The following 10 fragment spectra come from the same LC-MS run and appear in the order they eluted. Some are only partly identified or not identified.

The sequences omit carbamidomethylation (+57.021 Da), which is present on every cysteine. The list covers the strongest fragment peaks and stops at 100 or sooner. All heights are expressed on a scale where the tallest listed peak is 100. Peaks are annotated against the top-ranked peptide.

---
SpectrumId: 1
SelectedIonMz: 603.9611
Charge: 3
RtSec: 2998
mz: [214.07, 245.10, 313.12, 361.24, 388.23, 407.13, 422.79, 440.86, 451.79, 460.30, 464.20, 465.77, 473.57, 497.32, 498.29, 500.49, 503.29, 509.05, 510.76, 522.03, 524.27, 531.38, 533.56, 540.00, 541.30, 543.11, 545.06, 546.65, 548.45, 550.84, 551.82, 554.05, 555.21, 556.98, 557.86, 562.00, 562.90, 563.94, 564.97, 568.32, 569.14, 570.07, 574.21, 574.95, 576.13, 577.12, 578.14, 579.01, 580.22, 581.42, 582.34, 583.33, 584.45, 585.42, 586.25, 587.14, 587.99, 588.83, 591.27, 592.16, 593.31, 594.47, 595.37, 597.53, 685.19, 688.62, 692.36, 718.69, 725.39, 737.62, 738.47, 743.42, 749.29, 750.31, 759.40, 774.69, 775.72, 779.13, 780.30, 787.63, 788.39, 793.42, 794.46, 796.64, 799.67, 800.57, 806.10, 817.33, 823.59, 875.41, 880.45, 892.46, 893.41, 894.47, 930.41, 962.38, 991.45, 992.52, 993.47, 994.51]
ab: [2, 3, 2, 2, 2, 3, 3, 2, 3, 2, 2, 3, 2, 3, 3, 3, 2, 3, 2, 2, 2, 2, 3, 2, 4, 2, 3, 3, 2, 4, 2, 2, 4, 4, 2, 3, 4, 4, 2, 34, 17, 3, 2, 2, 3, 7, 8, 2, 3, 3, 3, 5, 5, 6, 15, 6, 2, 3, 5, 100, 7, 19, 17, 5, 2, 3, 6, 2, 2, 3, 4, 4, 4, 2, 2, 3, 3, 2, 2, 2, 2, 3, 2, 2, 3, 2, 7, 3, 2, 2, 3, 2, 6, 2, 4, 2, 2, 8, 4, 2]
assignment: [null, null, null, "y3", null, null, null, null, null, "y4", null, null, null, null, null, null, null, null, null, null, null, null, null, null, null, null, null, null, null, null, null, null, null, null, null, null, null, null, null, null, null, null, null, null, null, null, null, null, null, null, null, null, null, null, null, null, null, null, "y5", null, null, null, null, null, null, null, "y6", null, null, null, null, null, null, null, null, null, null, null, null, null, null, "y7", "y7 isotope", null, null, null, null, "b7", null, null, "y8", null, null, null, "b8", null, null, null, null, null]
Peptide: AQDSHYDISTTMVTLK (good)
Theoretical neutral mass: 1808.8615 Da
Precursor mass error: +0.0 ppm
Cleavages seen: 7 of 15
Stretches of unproven order: A1-D7, T14-K16

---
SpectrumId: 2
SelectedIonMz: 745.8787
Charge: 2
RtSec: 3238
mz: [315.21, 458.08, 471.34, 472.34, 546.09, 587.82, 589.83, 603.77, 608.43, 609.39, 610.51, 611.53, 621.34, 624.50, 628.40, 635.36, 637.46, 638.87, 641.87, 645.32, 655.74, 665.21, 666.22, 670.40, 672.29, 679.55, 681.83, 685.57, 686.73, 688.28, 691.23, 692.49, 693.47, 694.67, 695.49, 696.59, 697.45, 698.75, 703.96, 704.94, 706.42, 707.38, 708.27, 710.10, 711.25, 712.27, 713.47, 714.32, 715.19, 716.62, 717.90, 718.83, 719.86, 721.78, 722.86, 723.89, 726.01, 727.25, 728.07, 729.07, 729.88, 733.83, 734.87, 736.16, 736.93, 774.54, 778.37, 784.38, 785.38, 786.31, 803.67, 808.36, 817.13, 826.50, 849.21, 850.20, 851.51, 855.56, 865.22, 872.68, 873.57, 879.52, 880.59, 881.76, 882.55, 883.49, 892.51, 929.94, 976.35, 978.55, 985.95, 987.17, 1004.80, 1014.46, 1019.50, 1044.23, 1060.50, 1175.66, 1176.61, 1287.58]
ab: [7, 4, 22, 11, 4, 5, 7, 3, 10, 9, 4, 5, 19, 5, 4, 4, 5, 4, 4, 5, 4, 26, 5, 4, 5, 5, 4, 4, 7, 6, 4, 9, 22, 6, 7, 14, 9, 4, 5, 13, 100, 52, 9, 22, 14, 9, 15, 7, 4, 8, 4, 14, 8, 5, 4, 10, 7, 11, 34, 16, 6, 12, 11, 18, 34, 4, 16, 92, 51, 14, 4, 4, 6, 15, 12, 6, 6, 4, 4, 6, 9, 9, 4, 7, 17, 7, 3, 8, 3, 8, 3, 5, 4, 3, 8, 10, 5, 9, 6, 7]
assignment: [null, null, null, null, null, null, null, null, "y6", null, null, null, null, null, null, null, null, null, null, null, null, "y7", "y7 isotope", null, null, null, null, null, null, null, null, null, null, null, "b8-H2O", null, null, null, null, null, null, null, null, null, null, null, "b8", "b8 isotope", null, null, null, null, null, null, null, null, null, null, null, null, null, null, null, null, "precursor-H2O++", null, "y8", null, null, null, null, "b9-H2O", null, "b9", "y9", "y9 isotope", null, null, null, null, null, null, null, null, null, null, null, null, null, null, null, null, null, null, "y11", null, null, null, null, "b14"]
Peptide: ALESAGLALGSDAMGK (good)
Theoretical neutral mass: 1489.7446 Da
Precursor mass error: -1.2 ppm
Cleavages seen: 6 of 15
Stretches of unproven order: A1-A5, G6-L7, S11-M14, G15-K16

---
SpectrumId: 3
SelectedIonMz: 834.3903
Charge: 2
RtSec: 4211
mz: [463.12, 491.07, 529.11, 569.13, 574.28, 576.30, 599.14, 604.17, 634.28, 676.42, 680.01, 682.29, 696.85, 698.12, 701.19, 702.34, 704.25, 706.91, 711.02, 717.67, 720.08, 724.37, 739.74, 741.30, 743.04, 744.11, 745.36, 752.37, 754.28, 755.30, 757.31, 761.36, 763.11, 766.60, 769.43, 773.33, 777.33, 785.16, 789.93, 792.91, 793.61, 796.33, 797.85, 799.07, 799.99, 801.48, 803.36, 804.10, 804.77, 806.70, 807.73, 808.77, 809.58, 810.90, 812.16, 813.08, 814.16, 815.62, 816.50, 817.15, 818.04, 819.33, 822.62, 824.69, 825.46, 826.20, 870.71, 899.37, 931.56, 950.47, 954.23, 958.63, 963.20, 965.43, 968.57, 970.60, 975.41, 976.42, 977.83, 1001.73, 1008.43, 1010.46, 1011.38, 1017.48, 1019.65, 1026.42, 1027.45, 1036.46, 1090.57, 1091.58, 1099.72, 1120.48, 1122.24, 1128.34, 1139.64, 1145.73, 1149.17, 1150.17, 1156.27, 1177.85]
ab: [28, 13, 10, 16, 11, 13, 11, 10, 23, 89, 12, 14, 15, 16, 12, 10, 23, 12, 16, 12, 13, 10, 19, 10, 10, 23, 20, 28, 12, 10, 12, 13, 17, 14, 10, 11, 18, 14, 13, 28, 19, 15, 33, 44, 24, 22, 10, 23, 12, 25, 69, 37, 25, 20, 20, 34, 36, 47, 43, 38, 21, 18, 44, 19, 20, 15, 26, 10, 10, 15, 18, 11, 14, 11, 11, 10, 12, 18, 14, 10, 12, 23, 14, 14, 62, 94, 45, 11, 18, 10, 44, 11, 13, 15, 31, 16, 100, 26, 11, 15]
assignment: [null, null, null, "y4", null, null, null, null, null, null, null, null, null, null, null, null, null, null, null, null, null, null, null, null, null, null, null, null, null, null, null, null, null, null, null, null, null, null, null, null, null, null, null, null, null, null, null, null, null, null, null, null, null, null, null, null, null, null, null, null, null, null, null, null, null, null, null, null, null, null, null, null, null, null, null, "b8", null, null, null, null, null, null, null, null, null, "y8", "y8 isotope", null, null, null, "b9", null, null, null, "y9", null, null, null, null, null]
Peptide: INDWISLQECFDK (good)
Theoretical neutral mass: 1666.7661 Da
Precursor mass error: -0.0 ppm
Cleavages seen: 4 of 12
Stretches of unproven order: I1-W4, S6-Q8, C10-K13

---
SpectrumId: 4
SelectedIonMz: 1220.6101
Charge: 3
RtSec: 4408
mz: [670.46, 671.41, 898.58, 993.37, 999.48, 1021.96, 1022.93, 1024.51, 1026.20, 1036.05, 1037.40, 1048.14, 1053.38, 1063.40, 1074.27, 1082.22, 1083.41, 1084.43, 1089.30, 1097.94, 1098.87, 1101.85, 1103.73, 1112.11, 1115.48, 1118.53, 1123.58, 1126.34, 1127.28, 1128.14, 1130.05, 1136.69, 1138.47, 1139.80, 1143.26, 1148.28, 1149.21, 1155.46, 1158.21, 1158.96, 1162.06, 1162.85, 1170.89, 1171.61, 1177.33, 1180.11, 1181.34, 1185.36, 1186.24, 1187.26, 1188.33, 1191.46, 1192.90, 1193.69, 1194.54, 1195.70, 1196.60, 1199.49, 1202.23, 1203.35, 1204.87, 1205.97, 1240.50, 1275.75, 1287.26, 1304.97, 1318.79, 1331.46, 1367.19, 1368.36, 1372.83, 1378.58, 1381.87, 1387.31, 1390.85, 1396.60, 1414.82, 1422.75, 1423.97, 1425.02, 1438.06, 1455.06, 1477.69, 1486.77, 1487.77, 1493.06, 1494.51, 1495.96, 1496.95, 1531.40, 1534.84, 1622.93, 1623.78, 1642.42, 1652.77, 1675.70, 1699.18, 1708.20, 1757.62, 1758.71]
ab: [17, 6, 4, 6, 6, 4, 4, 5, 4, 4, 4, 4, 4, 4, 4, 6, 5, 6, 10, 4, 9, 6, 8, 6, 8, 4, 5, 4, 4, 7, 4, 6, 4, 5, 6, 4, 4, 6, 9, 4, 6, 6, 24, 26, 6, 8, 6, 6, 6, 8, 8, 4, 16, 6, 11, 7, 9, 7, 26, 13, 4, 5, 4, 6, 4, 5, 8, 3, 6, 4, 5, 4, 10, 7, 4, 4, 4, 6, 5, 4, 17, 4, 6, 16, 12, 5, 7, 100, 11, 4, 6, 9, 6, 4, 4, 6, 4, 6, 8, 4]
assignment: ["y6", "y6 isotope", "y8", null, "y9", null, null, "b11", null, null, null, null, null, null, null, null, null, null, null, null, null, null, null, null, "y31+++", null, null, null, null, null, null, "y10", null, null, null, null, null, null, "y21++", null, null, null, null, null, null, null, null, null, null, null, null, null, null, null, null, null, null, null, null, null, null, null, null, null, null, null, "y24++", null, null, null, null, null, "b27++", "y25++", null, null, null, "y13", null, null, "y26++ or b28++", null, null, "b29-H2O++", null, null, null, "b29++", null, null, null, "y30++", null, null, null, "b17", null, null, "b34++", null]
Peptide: SGTAVGAELTHSFSSNENSLTFGTQHTLDPLTLVK (good)
Theoretical neutral mass: 3658.8115 Da
Precursor mass error: -0.8 ppm
Cleavages seen: 12 of 34
Stretches of unproven order: S1-A4, G6-T10, S12-S14, S15-E17, N18-F22, G23-Q25, L28-D29, P30-V34

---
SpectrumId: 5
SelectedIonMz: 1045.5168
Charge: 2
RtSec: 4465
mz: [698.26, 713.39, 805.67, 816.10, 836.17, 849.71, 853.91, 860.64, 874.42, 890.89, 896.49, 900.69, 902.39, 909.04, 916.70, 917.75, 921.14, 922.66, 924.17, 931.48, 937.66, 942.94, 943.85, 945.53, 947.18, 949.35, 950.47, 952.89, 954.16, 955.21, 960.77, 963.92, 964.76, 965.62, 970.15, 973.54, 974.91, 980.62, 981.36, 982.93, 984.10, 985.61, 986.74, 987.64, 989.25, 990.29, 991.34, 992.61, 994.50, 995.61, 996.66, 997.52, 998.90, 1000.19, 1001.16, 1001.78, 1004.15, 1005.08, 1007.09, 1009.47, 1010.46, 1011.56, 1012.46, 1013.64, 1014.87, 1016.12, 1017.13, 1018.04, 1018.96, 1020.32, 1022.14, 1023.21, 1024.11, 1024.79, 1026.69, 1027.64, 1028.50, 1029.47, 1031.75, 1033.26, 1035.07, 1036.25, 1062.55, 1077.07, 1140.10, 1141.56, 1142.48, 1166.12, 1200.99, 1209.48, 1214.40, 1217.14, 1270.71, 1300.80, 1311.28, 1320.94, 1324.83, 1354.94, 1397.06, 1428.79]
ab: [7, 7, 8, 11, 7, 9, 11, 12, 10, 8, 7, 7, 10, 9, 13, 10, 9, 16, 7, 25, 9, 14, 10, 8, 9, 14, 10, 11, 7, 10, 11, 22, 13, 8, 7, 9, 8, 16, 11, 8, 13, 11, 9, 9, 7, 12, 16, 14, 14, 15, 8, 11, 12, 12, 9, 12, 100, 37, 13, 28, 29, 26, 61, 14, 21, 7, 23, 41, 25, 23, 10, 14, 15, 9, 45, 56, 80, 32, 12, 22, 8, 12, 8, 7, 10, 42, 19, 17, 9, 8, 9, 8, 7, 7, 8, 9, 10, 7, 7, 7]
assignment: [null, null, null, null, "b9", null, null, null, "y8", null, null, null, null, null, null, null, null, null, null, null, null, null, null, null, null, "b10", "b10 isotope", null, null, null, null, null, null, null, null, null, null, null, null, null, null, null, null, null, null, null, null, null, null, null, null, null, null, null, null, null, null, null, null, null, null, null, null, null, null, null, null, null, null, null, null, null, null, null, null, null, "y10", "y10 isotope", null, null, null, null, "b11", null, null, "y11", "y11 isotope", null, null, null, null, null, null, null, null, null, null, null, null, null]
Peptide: VEFDGSSGGILPGDVAAELEK (good)
Theoretical neutral mass: 2089.0215 Da
Precursor mass error: -1.2 ppm
Cleavages seen: 4 of 20
Stretches of unproven order: V1-G9, P12-G13, D14-K21

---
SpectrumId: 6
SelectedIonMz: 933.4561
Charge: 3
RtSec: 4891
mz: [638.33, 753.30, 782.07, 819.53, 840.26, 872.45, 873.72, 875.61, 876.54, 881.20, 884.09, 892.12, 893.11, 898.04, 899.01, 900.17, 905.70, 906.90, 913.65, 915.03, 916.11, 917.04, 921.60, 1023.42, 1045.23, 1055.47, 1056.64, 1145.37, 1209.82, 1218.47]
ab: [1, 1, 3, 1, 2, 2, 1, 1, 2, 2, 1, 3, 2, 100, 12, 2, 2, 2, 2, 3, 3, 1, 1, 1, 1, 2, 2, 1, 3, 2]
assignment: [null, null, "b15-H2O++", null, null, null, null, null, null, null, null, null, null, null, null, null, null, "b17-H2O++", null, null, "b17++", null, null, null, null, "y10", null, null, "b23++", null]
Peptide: ELAQLLQAQNALESAYSQSDAGEFSK (tentative)

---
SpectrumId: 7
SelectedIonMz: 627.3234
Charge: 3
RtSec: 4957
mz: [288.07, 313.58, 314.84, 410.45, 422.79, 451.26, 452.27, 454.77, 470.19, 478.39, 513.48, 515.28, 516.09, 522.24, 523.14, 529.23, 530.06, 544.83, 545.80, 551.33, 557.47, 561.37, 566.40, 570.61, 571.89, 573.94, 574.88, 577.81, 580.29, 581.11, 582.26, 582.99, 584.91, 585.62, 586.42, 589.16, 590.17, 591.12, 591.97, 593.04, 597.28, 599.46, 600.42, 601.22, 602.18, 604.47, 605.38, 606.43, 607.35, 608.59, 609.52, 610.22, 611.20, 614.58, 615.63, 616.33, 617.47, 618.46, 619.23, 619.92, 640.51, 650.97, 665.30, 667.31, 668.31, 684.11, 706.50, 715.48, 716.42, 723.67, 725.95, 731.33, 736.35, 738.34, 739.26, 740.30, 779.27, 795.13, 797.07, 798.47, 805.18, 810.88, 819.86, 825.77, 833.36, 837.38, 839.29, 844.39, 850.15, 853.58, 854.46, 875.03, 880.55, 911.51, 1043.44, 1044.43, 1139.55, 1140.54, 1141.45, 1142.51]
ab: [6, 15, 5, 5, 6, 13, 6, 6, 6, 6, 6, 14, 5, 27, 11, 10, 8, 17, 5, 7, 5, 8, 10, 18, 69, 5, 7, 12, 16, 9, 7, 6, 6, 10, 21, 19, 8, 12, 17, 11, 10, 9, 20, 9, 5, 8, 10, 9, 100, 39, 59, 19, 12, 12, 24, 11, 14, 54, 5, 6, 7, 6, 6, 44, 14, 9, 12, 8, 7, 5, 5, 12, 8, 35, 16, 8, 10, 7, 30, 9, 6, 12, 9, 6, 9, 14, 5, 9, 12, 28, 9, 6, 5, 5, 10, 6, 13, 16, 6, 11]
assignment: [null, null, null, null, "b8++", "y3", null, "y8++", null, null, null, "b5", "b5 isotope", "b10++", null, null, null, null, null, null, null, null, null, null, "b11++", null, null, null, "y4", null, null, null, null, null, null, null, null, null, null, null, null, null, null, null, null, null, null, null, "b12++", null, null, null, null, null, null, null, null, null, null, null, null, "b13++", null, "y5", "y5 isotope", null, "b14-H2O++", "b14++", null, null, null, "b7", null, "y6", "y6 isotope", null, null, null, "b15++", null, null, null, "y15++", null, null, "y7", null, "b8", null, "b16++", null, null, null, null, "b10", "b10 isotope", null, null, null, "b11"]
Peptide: LQAMASELQAVASEYLR (good)
Theoretical neutral mass: 1878.9509 Da
Precursor mass error: -1.4 ppm
Cleavages seen: 12 of 16
Stretches of unproven order: L1-Q2, A3-A5, S6-E7

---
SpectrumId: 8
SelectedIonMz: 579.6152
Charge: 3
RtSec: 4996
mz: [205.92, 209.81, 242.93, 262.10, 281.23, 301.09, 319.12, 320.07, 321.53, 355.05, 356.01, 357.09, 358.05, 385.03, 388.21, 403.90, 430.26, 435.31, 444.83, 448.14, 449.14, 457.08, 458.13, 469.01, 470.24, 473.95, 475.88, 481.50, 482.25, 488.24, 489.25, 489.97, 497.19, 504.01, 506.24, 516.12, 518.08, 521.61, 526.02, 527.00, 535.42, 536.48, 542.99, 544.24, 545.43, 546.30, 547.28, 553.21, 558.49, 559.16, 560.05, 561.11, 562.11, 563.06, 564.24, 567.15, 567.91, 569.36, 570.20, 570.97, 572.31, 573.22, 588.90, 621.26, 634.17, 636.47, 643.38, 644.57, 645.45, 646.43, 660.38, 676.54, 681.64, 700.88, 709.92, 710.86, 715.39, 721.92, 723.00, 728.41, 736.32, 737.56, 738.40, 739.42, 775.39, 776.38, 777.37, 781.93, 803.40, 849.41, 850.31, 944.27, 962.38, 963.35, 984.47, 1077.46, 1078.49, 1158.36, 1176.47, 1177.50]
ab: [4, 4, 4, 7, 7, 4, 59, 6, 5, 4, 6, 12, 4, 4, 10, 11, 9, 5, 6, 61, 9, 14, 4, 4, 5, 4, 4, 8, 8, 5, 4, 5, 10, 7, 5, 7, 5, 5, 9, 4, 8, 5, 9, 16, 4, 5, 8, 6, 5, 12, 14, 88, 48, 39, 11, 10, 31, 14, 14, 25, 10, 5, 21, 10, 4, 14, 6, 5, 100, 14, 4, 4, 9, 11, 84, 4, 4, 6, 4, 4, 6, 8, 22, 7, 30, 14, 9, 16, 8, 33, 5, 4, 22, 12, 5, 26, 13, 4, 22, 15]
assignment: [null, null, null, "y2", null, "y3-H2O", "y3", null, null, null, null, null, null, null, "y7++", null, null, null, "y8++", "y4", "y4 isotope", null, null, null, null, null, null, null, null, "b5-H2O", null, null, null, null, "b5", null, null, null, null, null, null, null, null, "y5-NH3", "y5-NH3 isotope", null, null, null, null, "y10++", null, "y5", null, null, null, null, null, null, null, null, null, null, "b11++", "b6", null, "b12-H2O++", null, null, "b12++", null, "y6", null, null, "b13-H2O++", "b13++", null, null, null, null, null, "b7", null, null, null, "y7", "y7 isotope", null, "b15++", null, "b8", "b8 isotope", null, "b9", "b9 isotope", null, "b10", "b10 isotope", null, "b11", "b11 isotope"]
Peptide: FDATADDLIDVIEGSR (firm)
Theoretical neutral mass: 1735.8265 Da
Precursor mass error: -1.5 ppm
Cleavages seen: 11 of 15
Stretches of unproven order: F1-A5

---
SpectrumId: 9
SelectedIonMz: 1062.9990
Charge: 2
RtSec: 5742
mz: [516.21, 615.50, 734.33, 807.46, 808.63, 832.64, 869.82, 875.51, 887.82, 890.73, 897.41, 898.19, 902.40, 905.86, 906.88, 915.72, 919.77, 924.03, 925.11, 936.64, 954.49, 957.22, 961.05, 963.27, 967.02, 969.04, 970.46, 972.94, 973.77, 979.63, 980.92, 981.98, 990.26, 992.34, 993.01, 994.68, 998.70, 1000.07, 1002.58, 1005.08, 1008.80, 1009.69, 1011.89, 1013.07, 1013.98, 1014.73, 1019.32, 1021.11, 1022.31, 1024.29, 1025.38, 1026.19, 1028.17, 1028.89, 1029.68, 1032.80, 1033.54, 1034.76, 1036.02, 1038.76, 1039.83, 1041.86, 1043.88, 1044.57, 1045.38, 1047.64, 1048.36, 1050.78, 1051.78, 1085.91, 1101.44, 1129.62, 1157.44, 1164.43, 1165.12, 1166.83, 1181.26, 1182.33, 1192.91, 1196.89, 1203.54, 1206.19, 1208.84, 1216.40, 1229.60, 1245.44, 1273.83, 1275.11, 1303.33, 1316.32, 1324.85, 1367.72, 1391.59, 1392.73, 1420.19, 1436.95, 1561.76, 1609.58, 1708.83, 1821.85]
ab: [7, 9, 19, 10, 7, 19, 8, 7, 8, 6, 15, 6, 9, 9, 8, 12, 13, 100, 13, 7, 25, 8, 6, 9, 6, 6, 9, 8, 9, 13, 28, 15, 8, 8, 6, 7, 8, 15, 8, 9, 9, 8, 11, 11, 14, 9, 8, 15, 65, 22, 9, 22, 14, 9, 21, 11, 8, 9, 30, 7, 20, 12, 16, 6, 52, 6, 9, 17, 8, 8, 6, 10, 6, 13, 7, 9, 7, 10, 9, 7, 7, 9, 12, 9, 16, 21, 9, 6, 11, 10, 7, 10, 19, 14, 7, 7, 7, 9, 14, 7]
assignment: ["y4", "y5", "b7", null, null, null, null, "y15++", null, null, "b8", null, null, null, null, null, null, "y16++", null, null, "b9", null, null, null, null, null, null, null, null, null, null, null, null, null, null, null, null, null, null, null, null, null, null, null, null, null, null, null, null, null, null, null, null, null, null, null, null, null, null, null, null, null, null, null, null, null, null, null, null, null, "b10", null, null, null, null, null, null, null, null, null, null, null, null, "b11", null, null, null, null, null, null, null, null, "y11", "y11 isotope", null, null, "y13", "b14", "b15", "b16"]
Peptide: YDPSTGIYGM[Oxidation]DFFVVLER (fair); or YDPSTGIYGMDFYVVLER (speculative)
More than one peptide fits the precursor and some of the fragments.

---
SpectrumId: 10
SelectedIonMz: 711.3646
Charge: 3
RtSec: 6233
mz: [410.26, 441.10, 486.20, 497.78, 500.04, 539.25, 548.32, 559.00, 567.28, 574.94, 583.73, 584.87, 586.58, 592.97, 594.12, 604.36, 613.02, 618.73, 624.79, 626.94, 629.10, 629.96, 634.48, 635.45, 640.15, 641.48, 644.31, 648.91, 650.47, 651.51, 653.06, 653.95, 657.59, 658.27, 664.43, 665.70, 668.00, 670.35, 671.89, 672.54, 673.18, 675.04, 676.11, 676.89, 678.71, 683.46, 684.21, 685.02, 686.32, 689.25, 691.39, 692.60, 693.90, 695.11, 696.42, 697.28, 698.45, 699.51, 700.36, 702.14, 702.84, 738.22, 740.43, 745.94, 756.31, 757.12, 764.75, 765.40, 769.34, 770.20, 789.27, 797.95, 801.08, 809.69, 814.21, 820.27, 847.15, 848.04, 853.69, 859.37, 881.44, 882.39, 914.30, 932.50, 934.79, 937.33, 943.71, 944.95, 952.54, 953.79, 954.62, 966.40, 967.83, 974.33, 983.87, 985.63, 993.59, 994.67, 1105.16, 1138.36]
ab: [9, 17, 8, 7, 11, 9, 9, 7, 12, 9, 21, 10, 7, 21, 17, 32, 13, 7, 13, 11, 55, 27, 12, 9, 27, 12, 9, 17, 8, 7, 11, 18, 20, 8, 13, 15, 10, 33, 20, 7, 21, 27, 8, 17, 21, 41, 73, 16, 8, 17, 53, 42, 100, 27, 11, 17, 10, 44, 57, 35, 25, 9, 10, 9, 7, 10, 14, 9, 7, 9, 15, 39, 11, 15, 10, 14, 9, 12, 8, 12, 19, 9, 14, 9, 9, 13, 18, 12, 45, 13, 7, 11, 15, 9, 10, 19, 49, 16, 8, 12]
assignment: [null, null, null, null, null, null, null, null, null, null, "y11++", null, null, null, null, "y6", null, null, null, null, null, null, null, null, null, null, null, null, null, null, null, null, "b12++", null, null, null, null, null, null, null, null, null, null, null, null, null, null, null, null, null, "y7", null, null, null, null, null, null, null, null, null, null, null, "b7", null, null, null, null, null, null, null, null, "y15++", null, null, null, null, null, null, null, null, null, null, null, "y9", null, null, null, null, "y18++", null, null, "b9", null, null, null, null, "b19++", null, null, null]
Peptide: IDPLVSDLLSM[Oxidation]LQSGDDAVK (firm)
Theoretical neutral mass: 2131.0719 Da
Precursor mass error: +0.1 ppm
Cleavages seen: 9 of 19
Stretches of unproven order: I1-D2, P3-V5, S6-D7, S10-M11, G15-V19

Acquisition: Protein digestion was performed with trypsin. Fragmentation was carried out by CID. Fragments were measured at unit resolution, so match them within 0.5 m/z.